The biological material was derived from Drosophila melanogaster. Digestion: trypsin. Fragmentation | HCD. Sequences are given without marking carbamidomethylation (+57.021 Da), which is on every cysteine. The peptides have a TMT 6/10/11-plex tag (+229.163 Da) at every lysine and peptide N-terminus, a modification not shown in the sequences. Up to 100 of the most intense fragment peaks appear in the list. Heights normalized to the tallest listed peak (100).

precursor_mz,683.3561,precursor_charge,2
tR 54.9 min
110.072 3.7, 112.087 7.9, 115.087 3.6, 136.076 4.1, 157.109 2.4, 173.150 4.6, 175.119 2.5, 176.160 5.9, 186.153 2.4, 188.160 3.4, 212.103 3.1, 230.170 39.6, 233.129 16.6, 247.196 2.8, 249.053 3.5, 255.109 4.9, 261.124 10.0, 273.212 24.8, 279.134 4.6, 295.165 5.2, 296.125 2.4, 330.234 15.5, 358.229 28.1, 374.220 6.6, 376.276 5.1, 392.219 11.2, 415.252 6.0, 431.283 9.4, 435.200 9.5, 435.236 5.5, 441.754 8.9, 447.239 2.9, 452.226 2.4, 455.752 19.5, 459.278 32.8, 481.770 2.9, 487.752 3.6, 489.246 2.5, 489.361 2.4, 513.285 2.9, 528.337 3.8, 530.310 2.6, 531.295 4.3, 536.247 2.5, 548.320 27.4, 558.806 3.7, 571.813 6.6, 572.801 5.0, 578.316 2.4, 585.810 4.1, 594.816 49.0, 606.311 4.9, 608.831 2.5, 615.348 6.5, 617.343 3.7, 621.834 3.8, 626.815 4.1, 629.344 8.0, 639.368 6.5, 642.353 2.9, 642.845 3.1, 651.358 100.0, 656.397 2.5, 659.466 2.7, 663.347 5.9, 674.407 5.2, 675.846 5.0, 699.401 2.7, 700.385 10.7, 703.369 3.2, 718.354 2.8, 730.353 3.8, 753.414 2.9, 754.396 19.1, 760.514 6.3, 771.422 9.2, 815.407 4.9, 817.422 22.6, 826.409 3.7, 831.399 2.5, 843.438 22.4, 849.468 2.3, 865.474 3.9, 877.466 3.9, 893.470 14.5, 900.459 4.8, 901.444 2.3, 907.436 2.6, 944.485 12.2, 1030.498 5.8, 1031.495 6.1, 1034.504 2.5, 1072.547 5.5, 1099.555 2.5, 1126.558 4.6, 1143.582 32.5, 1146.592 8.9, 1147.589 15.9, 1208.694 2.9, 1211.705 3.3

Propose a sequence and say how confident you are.
QTPM(+15.99)DRPYL
Assignment confidence: 99%
Alternative assignments: none close

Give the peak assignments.
295.165 is y2 | 392.219 is y3 | 548.320 is y4 | 663.347 is y5 | 907.436 is y7 | 358.229 is b1 | 459.278 is b2 | 703.369 is b4 | 487.752 is b6++ | 530.310 is y4-H2O | 531.295 is y4-NH3 | 843.438 is y7-CH4SO | 944.485 is y8-CH4SO | 639.368 is b4-CH4SO | 754.396 is b5-CH4SO | 330.234 is a1 | 431.283 is a2 | 528.337 is a3 | 651.358 is parent-CH4SO++ | 112.087 is imm(R-NH3) | 136.076 is imm(Y) | 230.170 is intact tag

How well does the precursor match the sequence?
The calculated value is m/z 683.3553, and the resulting error is +1.1 ppm.

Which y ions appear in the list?
y2, y3, y4, y5 and y7.